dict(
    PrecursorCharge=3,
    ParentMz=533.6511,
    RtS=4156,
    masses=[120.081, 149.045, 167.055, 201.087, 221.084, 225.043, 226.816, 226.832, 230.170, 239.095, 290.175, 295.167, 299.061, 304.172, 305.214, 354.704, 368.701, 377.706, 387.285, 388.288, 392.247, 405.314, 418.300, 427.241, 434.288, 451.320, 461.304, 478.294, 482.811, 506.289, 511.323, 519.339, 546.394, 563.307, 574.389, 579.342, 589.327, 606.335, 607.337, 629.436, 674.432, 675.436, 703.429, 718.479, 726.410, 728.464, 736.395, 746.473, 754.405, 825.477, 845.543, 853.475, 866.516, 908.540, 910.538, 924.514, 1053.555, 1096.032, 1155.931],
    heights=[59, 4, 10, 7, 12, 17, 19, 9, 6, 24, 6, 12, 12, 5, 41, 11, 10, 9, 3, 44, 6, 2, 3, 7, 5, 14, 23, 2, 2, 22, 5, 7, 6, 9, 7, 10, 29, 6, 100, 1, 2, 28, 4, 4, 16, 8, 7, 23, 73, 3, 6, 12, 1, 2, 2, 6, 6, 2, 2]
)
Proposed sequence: no reliable match

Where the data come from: Cleavage enzyme: trypsin. What were the spectra measured on? Orbitrap Fusion Lumos.